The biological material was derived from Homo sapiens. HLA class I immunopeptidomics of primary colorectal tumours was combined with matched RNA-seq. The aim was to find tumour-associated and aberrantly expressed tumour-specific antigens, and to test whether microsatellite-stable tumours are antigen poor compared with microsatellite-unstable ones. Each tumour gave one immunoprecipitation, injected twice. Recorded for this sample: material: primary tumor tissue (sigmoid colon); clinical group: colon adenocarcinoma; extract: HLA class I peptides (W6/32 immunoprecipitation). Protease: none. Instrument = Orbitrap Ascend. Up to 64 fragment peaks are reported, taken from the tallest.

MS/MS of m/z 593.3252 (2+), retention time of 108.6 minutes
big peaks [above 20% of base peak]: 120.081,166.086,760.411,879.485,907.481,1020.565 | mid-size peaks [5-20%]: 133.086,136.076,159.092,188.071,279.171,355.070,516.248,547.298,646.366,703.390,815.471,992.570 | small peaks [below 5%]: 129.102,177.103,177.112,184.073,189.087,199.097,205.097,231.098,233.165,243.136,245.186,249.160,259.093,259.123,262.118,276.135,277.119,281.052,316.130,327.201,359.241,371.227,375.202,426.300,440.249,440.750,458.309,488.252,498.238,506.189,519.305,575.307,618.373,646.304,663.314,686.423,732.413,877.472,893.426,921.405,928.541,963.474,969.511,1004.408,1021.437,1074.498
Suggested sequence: RYVGAVGGFLF
Conf.: very high, 99%
Mods: none; Elemental formula: C58H84N14O13; Monoisotopic mass: 1184.6342 Da; Bonds covered: 6 of 10
Peaks accounted for: b9 (907.481); imm(F) (120.081); b8 (760.411); a9 (879.485); y1 (166.086); b10 (1020.565); y2 (279.171); a10 (992.570); imm(Y) (136.076); b6 (646.366); b7 (703.390); b5 (547.298); a6 (618.373); int GF (205.097); int VGAV (327.201); int GGFL (375.202); a8 (732.413); int GF-CO (177.103); a5 (519.305); int GGF (262.118)